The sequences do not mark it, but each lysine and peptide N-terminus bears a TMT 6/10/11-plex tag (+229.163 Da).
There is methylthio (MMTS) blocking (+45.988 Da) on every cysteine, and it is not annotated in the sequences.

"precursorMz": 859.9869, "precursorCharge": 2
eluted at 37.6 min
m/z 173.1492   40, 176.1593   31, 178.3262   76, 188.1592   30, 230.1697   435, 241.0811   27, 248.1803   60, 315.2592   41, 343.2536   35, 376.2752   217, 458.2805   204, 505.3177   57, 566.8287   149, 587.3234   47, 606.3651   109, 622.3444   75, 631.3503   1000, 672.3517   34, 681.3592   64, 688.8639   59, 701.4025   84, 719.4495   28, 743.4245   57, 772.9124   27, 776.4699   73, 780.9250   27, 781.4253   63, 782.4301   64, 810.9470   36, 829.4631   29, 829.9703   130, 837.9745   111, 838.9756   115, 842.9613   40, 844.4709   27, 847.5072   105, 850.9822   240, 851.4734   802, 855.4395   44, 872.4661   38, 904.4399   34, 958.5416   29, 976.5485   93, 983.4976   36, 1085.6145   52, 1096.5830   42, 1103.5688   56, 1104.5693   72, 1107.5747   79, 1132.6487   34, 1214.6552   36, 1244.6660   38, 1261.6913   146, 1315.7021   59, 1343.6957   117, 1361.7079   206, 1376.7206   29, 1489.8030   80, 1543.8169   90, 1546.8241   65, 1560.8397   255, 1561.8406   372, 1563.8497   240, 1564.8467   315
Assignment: LDEREAGITEK, confident
Theoretical neutral mass: 1717.9616 Da; Mass error: -1.4 ppm; Share of listed intensity explained: 60%; Protein match: Triosephosphate isomerase (Tpi1, P17751); Position in protein: 132-142; Measured neutral mass: 1717.959 Da
Matched peaks:
  230.17 tag ion
  315.26 a1
  343.25 b1
  376.28 y1
  458.28 b2
  505.32 y2
  566.83 y8²⁺
  587.32 b3
  606.37 y3
  622.34 y9-H2O²⁺
  631.35 y9²⁺
  672.35 b10²⁺
  688.86 y10²⁺
  719.45 y4
  743.42 b4
  776.47 y5
  844.47 a5
  847.51 y6
  850.98 prec-H2O²⁺
  851.47 prec-NH3²⁺
  855.44 b5-NH3
  872.47 b5
  958.54 y7-H2O
  976.55 y7
  983.50 b7-NH3
  1096.58 b8-NH3
  1132.65 y8
  1214.66 b9
  1244.67 y9-NH3
  1261.69 y9
  1315.70 a10
  1343.70 b10
  1376.72 y10

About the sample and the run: The origin of the sample is Mus musculus. Sample conditions: strain: C57BL/6J; material: quadriceps muscle; extract: TiO2 phosphopeptide enrichment (acetyl-lysine flow-through); sex: female; mixed groups: young, aged, aged + Corylin, pooled reference. Proteins were cut into peptides with trypsin. Data acquired on Orbitrap Fusion Lumos.